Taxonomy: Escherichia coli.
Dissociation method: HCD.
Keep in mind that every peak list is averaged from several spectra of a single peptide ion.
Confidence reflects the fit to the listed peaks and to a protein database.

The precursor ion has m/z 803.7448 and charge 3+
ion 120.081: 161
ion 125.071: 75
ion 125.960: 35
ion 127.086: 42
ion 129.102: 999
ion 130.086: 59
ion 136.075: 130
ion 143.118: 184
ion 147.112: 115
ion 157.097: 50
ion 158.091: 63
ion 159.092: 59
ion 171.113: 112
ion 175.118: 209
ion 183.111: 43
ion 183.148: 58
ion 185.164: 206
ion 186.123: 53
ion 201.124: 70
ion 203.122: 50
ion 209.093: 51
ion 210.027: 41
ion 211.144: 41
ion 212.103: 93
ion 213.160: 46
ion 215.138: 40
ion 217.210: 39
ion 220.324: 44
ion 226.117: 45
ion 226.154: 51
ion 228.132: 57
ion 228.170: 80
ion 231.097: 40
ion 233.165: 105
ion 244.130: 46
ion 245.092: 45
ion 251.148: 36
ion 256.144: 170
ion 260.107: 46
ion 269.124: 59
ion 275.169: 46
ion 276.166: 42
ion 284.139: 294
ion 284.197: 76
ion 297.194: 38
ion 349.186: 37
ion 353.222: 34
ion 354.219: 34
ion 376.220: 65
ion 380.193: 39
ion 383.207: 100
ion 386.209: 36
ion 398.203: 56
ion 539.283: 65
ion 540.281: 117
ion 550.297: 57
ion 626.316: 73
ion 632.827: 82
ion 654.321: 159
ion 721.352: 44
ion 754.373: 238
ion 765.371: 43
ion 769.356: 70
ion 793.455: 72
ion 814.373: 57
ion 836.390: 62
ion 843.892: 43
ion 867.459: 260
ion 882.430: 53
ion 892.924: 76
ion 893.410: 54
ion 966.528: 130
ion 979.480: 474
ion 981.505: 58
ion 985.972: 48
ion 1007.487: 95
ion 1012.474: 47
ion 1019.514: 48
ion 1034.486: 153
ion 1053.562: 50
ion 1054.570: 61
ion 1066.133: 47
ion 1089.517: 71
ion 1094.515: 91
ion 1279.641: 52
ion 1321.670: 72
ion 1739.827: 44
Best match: LVKPWVGGY(+28.99)TGKDPLDNTYTR, very strong, 99%
Modifications: nitrosylation on Y9 | Molecular formula: C109H165N29O33 | Calculated mass: 2408.2125 Da | Explained intensity: 26% | Cleavages seen: 12 of 20 | Protein: Periplasmic oligopeptide-binding protein OppA (oppA, P23843) | Position in protein: 516-536 | Taxon: Escherichia coli | Order not fixed by the main ion series: L1-V2, K3-W5, G7-T10, G11-K12, T18-Y19
What each peak is: imm. Y = 136.075; y1-NH3+ = 158.091; imm. W = 159.092; y1+ = 175.118; a2+ = 185.164; b4-NH3++ = 211.144; b2+ = 213.160; y2+ = 276.166; b6-H2O++ = 353.222; internal-PWV = 383.207; internal-GKDP = 398.203; y4+ = 540.281; y5+ = 654.321; y6+ = 769.356; y15++ = 843.892; y7+ = 882.430; y16++ = 893.410; y8+ = 979.480; y9+ = 1094.515; y11+ = 1279.641